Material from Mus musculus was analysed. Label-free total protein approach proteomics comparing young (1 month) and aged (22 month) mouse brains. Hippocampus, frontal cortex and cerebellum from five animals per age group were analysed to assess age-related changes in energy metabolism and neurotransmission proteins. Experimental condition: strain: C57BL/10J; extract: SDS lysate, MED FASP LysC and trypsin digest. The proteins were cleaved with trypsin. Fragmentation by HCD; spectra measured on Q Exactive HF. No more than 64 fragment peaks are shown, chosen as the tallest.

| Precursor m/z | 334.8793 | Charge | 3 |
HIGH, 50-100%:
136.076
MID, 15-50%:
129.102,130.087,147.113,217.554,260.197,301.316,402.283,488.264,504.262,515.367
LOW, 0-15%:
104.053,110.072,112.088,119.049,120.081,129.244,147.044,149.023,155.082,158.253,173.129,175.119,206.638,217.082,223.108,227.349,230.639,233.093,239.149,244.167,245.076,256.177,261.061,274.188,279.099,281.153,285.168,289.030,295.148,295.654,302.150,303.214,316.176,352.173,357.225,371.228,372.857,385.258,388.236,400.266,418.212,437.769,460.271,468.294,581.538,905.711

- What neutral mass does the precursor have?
  1001.616 Da [(m/z − 1.00728) × 3].

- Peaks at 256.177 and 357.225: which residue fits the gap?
  For a gap of 101.048, the match is threonine (T), with residue mass 101.048.

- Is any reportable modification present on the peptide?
  The answer is no.

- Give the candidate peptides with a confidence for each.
  VRTMLVRK
Confidence in the match: near certain, 99%

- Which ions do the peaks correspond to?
  147.113 y1, 303.214 y2, 402.283 y3, 515.367 y4, 256.177 b2, 357.225 b3, 488.264 b4, 129.102 y1-H2O, 130.087 y1-NH3, 385.258 y3-NH3, 239.149 b2-NH3, 120.081 b2-NH3²⁺, 460.271 a4, 104.053 imm M, 112.088 imm R-NH3

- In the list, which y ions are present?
  y1, y2, y3 and y4.